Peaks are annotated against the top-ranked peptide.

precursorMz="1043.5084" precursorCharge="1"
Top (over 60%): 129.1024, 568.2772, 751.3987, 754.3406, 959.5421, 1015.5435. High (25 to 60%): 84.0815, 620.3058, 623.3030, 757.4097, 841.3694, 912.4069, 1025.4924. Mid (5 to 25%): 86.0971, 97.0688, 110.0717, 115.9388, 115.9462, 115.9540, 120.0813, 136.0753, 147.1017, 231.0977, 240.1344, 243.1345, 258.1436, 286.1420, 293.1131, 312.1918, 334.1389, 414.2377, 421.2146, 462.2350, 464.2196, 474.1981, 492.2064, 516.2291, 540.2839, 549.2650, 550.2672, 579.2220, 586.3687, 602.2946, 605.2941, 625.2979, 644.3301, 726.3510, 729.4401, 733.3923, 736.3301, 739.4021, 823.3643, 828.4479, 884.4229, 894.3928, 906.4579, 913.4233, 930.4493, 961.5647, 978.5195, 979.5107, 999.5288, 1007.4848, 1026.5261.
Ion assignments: 623.30 = y6; 751.40 = y7 +K; 293.11 = b2 +YE; 568.28 = b4 +KF; 625.30 = b5 +G; 754.34 = b6 +E; 841.37 = b7 +S; 912.41 = b8 +A; 605.29 = y6-18; 733.39 = y7-18; 550.27 = b4-18; 736.33 = b6-18; 823.36 = b7-18; 894.39 = b8-18; 540.28 = a4; 1025.49 = parent-18; 334.14 = internal FGE; 462.24 = internal EKFG; 84.08 = imm K-17; 86.10 = imm L/I; 120.08 = imm F; 136.08 = imm Y
Best hit: YEKFGESAL (confident, 99%)
Modifications: none | Formula: C48H70N10O16 | Share of listed intensity explained: 43% | From protein: BLOC-2 complex member HPS5 (HPS5, Q9UPZ3) | Measured neutral mass: 1042.501 Da | Order not fixed by the main ion series: Y1-E2

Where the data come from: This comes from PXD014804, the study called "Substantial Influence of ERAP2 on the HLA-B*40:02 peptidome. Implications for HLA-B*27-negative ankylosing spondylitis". Sample origin: Homo sapiens. Sample details: strain: HMy2.C1R transfected with HLA-B*40:02; material: B lymphoblastoid cells; extract: HLA class I-bound peptides (W6/32 immunoaffinity, acid elution). Was there a digestion step? No, the peptides were measured without protease treatment. Spectra were acquired by HCD fragmentation; the instrument was Q Exactive.